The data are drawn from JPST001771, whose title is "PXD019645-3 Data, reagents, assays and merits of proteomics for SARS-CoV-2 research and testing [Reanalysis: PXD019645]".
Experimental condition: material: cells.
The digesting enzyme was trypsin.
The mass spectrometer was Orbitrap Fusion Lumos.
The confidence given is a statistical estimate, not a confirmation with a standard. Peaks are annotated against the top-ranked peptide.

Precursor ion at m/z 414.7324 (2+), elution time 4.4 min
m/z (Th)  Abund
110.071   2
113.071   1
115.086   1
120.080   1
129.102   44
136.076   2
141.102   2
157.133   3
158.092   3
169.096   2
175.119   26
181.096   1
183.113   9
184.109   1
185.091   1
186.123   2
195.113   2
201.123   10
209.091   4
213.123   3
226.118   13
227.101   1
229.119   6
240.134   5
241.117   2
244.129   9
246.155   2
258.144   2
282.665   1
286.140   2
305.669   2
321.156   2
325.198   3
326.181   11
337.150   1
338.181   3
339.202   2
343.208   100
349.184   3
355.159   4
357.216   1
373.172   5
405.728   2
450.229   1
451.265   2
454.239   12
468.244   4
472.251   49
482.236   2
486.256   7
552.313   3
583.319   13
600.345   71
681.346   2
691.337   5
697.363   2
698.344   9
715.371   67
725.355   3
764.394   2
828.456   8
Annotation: 141.102 internal-PA-CO, 158.092 y1-NH3, 169.096 internal-PA, 175.119 y1, 201.123 a2, 229.119 b2, 246.155 y2, 258.144 a3, 286.140 b3, 325.198 y3-H2O, 326.181 y3-NH3, 343.208 y3, 349.184 y7-H2O^2, 355.159 b4-H2O, 373.172 b4, 405.728 prec-H2O^2, 468.244 b5-H2O, 486.256 b5, 600.345 y6, 697.363 y7-H2O, 698.344 y7-NH3, 715.371 y7, 828.456 prec
Best hit: LDGSLPAR (75%)
Observed mass: 827.450 Da